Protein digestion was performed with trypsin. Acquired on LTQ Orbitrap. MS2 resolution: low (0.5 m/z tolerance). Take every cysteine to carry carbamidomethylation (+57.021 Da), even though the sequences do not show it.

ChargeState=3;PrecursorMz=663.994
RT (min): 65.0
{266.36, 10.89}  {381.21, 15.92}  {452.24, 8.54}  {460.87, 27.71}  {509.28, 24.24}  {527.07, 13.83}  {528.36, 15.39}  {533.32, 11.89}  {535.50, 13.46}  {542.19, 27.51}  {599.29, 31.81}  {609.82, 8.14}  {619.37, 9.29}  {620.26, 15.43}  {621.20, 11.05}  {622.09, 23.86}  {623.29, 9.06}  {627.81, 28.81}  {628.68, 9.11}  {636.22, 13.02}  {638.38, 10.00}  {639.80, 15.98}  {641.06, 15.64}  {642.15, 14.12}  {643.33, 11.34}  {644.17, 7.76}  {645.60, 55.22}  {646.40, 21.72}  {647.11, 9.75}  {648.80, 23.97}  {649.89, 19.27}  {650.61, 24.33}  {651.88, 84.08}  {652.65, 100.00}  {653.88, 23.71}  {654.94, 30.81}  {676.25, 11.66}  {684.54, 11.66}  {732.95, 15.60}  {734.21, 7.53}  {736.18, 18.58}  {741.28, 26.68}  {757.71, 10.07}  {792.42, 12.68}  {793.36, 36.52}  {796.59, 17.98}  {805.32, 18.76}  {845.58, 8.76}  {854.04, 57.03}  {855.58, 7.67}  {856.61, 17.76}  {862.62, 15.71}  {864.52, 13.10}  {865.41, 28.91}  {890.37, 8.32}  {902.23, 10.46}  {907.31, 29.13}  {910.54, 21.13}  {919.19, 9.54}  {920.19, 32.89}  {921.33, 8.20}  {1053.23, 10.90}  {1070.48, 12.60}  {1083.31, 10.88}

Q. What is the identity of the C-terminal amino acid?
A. Lysine (K).

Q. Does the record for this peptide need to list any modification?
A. Affirmative: a heavy SILAC label on K16.

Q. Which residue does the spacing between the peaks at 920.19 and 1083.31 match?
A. Peak-to-peak difference 163.12; matches tyrosine (Y), residue mass 163.06.

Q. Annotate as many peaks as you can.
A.
381.21	y3+
509.28	y4+
622.09	y5+
736.18	y6+
793.36	y7+
907.31	y8+
1070.48	y9+
535.50	y9++
865.41	y14++
920.19	b7+
1083.31	b8+
542.19	b8++
599.29	b9++
627.81	b10++
684.54	b11++
741.28	b12++
805.32	b13++
862.62	b14++
919.19	b15++
902.23	b7-H2O+
623.29	y5+ 13C
921.33	b7+ 13C

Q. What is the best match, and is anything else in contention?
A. LFFHCSQYNGNLQDLK[Label:13C(6)] (near certain)